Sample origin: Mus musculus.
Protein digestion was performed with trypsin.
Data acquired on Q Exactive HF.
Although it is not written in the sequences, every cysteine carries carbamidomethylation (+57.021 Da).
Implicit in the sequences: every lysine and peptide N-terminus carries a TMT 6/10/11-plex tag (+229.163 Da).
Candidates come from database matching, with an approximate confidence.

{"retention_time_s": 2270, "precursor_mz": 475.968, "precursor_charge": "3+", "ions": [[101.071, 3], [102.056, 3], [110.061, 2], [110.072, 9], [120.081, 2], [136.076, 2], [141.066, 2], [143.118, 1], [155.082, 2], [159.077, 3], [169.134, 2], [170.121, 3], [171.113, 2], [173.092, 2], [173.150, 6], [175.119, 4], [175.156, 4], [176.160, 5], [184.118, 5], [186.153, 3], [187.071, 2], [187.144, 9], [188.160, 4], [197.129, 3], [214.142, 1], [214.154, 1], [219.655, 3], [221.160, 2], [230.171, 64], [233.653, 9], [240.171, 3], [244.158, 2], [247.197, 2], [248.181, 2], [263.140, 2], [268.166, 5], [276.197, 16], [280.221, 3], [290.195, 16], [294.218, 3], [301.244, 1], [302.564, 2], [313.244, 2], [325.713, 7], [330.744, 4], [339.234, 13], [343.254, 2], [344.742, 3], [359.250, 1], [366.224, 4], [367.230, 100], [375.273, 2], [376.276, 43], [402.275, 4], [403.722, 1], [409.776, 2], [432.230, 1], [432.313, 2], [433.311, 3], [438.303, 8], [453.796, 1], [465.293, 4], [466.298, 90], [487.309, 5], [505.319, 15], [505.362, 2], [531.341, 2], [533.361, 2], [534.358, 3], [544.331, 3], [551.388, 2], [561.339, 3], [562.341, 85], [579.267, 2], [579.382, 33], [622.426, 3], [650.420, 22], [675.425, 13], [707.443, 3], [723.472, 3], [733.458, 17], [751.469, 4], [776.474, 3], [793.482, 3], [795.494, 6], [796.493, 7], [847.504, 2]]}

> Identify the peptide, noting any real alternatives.
HVLATLGEK
Estimated confidence: 99%
Alternative assignments: nothing close

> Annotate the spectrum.
102.056: imm. E
110.072: imm. H
143.118: LG-CO internal
155.082: AT-H2O internal
159.077: GE-CO internal
171.113: LG internal
173.092: AT internal
184.118: b1++
187.071: GE internal
230.171: intact tag
233.653: b2++
244.158: y2-H2O++
290.195: b3++
325.713: b4++
339.234: a1
359.250: y1-NH3
367.230: b1
376.276: y1
438.303: a2
466.298: b2
487.309: y2-H2O
505.319: y2
544.331: y3-H2O
551.388: a3
562.341: y3
579.382: b3
622.426: a4
650.420: b4
675.425: y4
723.472: a5
733.458: b5-H2O
751.469: b5
776.474: y5
847.504: y6